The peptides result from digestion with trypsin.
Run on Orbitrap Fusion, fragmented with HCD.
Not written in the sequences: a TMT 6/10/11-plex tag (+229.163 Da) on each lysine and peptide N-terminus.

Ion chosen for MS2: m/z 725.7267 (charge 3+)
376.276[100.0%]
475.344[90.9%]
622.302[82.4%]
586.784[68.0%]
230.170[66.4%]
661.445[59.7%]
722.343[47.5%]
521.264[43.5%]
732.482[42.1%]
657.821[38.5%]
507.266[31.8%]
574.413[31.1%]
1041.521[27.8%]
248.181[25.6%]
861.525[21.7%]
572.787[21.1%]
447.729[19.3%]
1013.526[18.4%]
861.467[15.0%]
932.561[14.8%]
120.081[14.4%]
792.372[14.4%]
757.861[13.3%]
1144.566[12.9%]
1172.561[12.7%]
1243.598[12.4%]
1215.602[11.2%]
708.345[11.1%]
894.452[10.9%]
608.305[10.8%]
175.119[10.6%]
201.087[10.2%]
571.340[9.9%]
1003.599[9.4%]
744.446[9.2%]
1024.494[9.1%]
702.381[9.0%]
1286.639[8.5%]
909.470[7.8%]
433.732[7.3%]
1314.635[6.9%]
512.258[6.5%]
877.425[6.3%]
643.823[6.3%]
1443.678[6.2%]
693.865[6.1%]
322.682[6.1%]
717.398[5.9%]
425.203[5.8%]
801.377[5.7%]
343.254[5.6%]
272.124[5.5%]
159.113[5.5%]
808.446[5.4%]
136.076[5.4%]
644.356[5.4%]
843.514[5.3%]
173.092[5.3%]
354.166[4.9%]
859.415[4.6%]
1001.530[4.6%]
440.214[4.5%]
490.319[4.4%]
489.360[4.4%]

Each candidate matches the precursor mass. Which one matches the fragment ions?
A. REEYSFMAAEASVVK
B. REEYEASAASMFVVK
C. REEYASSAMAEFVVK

REEYSFMAAEASVVK (A).

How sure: highly likely
Annotated peaks: 376.28 = y1, 475.34 = y2, 622.30 = b8++, 586.78 = b7++, 230.17 = tag ion, 661.45 = y4, 722.34 = b10++, 521.26 = b6++, 732.48 = y5, 657.82 = b9++, 574.41 = y3, 1041.52 = b6, 861.53 = y6, 447.73 = b5++, 1013.53 = a6, 932.56 = y7, 120.08 = Imm-F, 792.37 = b12-H2O++, 757.86 = b11++, 1144.57 = a7, 1172.56 = b7, 1243.60 = b8, 1215.60 = a8, 894.45 = b5, 201.09 = int AE, 1003.60 = y8, 1024.49 = b6-NH3, 1286.64 = a9, 1314.64 = b9, 512.26 = b6-H2O++, 877.43 = b5-NH3, 1443.68 = b10, 322.68 = b3++, 801.38 = b12++, 272.12 = int AAE, 136.08 = Imm-Y, 644.36 = b3, 843.51 = y6-H2O, 173.09 = int AE-CO